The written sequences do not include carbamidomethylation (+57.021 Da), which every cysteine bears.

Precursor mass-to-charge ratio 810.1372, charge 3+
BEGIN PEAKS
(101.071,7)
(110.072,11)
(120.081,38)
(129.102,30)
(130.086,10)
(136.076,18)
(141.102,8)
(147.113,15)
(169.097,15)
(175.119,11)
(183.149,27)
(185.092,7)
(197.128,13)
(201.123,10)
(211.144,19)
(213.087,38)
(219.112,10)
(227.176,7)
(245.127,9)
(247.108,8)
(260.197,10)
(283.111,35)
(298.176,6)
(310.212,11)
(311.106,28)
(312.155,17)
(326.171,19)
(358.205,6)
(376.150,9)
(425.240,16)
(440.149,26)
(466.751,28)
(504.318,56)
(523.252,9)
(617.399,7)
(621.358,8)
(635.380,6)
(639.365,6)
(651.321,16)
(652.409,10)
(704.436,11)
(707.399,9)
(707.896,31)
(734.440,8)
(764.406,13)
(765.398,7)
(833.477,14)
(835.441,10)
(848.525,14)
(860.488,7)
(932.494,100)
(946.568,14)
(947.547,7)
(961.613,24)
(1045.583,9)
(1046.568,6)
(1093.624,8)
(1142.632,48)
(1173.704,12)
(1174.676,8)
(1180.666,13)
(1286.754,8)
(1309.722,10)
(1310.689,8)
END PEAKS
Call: KVPDVLPVLPDLPLPAIQANYR (confident, 99%)
Formula: C114H186N28O30
Precursor error: +0.3 ppm
Matched intensity: 39%
Backbone bonds with an ion: 10 of 21
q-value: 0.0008
From protein: Elongin-A (ELOA, Q14241)
Neutral mass: 2427.390 Da
Residues the ladder does not order: K1-L6, P7-V8, P10-L12, Q18-Y21
Annotated peaks:
- y1 +R, 175.119
- y5, 651.321
- y6 +I, 764.406
- y7 +A, 835.441
- y8 +P, 932.494
- y8++, 466.751
- y9 +L, 1045.583
- y10 +P, 1142.632
- b6, 652.409
- b8 +PV, 848.525
- b9 +L, 961.613
- b2-NH3, 211.144
- b6-NH3, 635.380
- int(VLP), 310.212
- int(VPD), 312.155
- int(LPD), 326.171
- int(PDVL), 425.240
- int(PDVLPV), 621.358
- imm(Q), 101.071
- imm(Y), 136.076

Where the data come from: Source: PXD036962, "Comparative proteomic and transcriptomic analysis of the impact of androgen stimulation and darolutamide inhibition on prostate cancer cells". The sample material stems from Homo sapiens. The sample: strain: VCaP; material: prostate cancer cell line. Peptides were generated by digestion with trypsin. Instrument = Q Exactive Plus; fragmentation = HCD.